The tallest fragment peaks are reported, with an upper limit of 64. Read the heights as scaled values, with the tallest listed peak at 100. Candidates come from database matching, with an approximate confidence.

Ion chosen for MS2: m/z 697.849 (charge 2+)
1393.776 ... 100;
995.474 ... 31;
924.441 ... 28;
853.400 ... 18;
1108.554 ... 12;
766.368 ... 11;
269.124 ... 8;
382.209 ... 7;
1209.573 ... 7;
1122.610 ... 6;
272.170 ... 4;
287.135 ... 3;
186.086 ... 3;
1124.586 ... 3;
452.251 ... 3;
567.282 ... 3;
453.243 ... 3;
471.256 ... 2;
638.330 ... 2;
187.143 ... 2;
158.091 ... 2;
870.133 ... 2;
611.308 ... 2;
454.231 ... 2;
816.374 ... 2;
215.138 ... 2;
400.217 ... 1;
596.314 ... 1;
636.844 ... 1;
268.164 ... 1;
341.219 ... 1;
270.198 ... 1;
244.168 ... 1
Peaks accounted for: 452.251 y(4)+ | 567.282 y(5)+ +D | 766.368 y(8)+ +GAA | 853.400 y(9)+ +S | 924.441 y(10)+ +A | 995.474 y(11)+ +A | 1108.554 y(12)+ +L | 186.086 b(2)+ +NA | 287.135 b(3)+ +T | 400.217 b(4)+ +L | 471.256 b(5)+ +A | 269.124 b(3)-H2O+ | 382.209 b(4)-H2O+ | 453.243 b(5)-H2O+ | 454.231 b(5)-NH3+ | 611.308 b(7)-H2O+ | 158.091 a(2)+ | 187.143 int(TL-CO) | 215.138 int(TL)
Best match: NATLAASGAADFTGK 99%
Chemical formula: C59H95N17O22
Intensity explained: 52%
Bond coverage: 8 of 14
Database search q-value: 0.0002
Source protein: Serine-threonine kinase receptor-associated protein (wmd, Q9W1N4)
Protein positions: 73-87
Protein's organism: Drosophila melanogaster
Observed mass: 1393.683 Da
Residues the ladder does not order: N1-A2, G8-A10, F12-K15

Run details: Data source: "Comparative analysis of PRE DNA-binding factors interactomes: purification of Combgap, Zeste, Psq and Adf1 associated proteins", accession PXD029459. Sampled organism(s): Drosophila melanogaster. Proteolysis: trypsin. The instrument was Orbitrap Fusion Lumos.